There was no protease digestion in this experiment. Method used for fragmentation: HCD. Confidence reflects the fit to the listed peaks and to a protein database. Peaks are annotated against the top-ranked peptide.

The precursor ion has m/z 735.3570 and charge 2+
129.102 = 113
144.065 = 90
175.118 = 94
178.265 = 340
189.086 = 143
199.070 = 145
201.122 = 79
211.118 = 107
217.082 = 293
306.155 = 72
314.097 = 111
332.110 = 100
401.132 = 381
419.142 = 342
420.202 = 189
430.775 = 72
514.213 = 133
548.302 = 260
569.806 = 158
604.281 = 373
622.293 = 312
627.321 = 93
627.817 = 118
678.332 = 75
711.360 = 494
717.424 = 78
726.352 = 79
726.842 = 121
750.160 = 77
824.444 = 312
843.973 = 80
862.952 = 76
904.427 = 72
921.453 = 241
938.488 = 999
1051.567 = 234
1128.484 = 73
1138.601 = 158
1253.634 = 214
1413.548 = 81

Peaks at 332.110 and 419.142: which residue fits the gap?
Measured gap 87.032 versus residue mass 87.032: a match to serine (S).

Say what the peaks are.
mz,ion
175.118,y1
189.086,a2
199.070,b2-H2O
201.122,int(SI)
217.082,b2
306.155,y2
314.097,b3-H2O
332.110,b3
401.132,b4-H2O
419.142,b4
420.202,y3
514.213,b5-H2O
548.302,y4
569.806,y9 2+
627.321,y10 2+
627.817,y10 2+ isotope
711.360,y5
726.352,precursor-H2O 2+
726.842,precursor-NH3 2+
824.444,y6
921.453,y7-NH3
938.488,y7
1051.567,y8
1138.601,y9
1253.634,y10

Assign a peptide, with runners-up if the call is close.
DTDSINLYKNMR
Conf.: 99%

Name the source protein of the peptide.
Exportin-1 (XPO1, O14980), residues 447 to 458.

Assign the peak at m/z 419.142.
m/z 419.142 is identified as b4, representing the first 4 residues (DTDS), charge 1+.